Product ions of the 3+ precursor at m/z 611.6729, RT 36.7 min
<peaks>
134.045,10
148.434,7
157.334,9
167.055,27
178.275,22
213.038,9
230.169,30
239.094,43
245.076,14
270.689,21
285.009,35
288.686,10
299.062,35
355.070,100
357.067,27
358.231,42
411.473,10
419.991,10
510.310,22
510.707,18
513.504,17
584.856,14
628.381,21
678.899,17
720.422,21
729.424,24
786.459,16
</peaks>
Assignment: [+229.1629]-QPIQK[+229.1629]DSTTLED
Confidence: confident, 99%
PTMs: a TMT 6/10/11-plex tag on the N-terminus and a TMT 6/10/11-plex tag on K5
Formula: C73[13C]8H135N17[15N]2O28
Mass error: +1.9 ppm
Bond coverage: 6 of 11
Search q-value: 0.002
Protein: Zinc finger protein 346 (ZNF346, Q9UL40)
Organism: Homo sapiens
Observed mass: 1831.997 Da
Stretches of unproven order: P2-D6, L10-E11
What each peak is:
358.231 → b1
230.169 → tag ion
729.424 → b9^2
720.422 → b9-18^2
628.381 → b7^2
678.899 → b8^2
584.856 → b6^2
245.076 → y2-18
134.045 → y1

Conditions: Organisms in this study: Homo sapiens and Rattus norvegicus. Peptides were produced with Arg-C as the protease. The mass spectrometer used was Orbitrap Fusion Lumos, with HCD as the fragmentation method.